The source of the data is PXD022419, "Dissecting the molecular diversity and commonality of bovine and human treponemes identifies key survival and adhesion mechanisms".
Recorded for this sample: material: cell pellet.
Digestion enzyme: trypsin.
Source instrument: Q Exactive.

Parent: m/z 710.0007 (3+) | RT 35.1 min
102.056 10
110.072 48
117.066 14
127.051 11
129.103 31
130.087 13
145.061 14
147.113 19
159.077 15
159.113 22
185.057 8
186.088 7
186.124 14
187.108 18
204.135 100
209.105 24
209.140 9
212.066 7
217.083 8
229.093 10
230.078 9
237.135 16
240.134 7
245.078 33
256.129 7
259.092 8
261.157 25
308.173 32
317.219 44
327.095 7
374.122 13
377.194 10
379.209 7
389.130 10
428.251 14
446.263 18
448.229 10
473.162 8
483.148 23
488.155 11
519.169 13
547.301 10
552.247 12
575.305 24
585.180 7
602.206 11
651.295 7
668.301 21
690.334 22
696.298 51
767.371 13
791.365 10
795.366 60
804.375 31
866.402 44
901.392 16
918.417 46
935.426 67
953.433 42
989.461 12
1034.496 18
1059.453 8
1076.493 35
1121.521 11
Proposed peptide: GSDEVAHVASVSANNDEEIGK 0.99
Formula: C86H138N26O37; Calculated monoisotopic mass: 2126.9716 Da; Intensity explained: 86%; Backbone bonds with an ion: 16 of 20; Source protein: Chaperonin GroEL (groL, A0A0B7GQ81); Measured neutral mass: 2126.980 Da
Peaks accounted for: 102.056 (immonium E) | 110.072 (immonium H) | 117.066 (a(2)) | 127.051 (b(2)-H2O) | 129.103 (y(1)-H2O) | 130.087 (y(1)-NH3) | 145.061 (b(2)) | 147.113 (y(1)) | 159.077 (int. AS) | 159.113 (y(3)++) | 186.088 (int. AN) | 186.124 (y(2)-H2O) | 187.108 (y(2)-NH3) | 204.135 (y(2)) | 209.105 (int. AH) | 209.140 (int. HV-CO) | 217.083 (int. DE-CO) | 229.093 (int. NN) | 230.078 (int. ND) | 237.135 (int. HV) | 245.078 (int. DE) | 259.092 (int. EE) | 308.173 (int. VAH) | 317.219 (y(3)) | 374.122 (int. DEE) | 379.209 (int. AHVA) | 389.130 (b(4)) | 428.251 (y(4)-H2O) | 446.263 (y(4)) | 473.162 (int. NNDE) | 575.305 (y(5)) | 668.301 (a(7)) | 690.334 (y(6)) | 696.298 (b(7)) | 767.371 (a(8)) | 795.366 (b(8)) | 804.375 (y(7)) | 866.402 (b(9)) | 901.392 (y(8)-NH3) | 918.417 (y(8)) | 935.426 (b(10)-H2O) | 953.433 (b(10)) | 989.461 (y(9)) | 1034.496 (b(11)-H2O) | 1059.453 (y(10)-NH3) | 1076.493 (y(10)) | 1121.521 (b(12)-H2O)